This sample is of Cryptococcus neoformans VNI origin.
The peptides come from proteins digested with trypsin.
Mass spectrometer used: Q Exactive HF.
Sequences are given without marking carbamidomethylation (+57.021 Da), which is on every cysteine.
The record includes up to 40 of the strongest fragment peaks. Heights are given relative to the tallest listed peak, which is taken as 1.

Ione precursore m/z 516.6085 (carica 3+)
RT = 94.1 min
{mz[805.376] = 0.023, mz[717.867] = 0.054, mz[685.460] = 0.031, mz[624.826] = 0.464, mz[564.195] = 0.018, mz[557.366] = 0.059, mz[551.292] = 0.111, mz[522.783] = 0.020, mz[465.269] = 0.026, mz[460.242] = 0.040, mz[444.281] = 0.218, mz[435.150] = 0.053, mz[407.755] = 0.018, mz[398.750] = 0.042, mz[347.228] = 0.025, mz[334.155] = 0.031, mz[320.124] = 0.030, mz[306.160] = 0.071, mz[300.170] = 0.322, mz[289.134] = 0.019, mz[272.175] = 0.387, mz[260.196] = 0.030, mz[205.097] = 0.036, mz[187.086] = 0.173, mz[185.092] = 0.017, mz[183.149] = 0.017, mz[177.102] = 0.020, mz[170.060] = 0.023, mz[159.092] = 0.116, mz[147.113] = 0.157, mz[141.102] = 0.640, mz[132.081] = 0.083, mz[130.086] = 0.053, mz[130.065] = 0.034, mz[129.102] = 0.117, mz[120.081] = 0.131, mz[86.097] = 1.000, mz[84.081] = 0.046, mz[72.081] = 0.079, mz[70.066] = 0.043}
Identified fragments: 147.113 -> y1; 260.196 -> y2; 347.228 -> y3; 444.281 -> y4; 557.366 -> y5; 685.460 -> y6; 407.755 -> y7^2; 465.269 -> y8^2; 522.783 -> y9^2; 551.292 -> y10^2; 624.826 -> y11^2; 717.867 -> y12^2; 300.170 -> b2; 129.102 -> y1-H2O; 130.086 -> y1-NH3; 398.750 -> y7-H2O^2; 272.175 -> a2; 177.102 -> int. FG-CO; 185.092 -> int. PS; 205.097 -> int. FG; 306.160 -> int. WF-CO; 320.124 -> int. FGD; 334.155 -> int. WF; 435.150 -> int. FGDD; 70.066 -> P immonium; 84.081 -> K-NH3 immonium; 86.097 -> L/I immonium; 120.081 -> F immonium; 159.092 -> W immonium
Best candidate: LWFGDDEKLPSLK
How sure: 99%
Runners-up: none in contention
Chemical formula: C73H110N16O21
Calculated monoisotopic mass: 1546.8031 Da
Explained intensity: 76%
Cleavages seen: 12 of 12
Protein: Fatty acid synthase subunit beta, fungi type (CNAG_02099, J9VVH4)
Organism: Cryptococcus neoformans